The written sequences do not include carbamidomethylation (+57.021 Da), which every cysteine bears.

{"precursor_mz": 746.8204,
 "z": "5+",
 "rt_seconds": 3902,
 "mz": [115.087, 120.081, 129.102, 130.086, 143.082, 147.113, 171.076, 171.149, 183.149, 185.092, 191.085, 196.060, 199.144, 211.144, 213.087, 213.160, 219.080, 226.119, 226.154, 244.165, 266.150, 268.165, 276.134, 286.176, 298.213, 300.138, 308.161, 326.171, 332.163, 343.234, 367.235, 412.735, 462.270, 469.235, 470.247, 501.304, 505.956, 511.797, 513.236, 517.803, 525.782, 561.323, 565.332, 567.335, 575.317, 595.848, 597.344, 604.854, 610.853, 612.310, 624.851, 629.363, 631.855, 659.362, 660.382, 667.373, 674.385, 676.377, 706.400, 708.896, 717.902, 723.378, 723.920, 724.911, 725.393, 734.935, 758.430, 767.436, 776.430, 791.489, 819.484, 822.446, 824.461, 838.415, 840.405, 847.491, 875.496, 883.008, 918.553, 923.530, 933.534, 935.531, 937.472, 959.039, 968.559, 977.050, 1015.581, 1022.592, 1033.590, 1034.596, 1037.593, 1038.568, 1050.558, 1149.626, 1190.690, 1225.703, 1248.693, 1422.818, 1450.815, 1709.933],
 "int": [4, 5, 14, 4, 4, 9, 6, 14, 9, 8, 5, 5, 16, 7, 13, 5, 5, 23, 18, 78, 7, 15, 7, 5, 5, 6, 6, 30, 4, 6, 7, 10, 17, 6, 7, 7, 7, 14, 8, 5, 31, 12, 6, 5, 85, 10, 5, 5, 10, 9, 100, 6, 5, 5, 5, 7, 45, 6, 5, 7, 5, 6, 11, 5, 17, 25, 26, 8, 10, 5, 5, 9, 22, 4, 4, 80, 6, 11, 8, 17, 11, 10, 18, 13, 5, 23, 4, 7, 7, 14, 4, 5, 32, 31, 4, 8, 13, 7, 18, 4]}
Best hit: DPLPGRSDVLVVVVSMLSTAPQPIRNIVFQSAVPK
Confidence in the match: 99%
Other candidates: nothing close
Precursor mass error: +0.1 ppm
Matched intensity: 68%
Annotation:
120.081	immonium F
129.102	y1-H2O
130.086	y1-NH3
147.113	y1
171.149	internal-VV-CO
183.149	internal-PL-CO
185.092	a2
191.085	internal-SM-CO
199.144	internal-VV
211.144	internal-PL
213.087	b2
213.160	internal-VL
219.080	internal-SM
226.119	internal-PQ
226.154	y2-H2O
244.165	y2
268.165	internal-LPG
276.134	internal-FQ
286.176	internal-VVS
298.213	internal-VVV
308.161	b3-H2O
326.171	b3
332.163	internal-SML
343.234	y3
501.304	y5
525.782	b10²⁺
565.332	y15³⁺
575.317	b11²⁺
612.310	internal-PGRSDV
624.851	b12²⁺
629.363	y6
674.385	b13²⁺
706.400	internal-PQPIRN
723.378	b7
723.920	b14²⁺
734.935	y13²⁺
767.436	b15²⁺
776.430	y7
847.491	y15²⁺
875.496	y8
883.008	y16²⁺
933.534	y17²⁺
937.472	b9
977.050	y18²⁺
1033.590	y19²⁺
1050.558	b10
1149.626	b11
1248.693	b12

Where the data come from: Sample species: Homo sapiens. Cleavage enzyme: trypsin. Fragment ions were generated by HCD.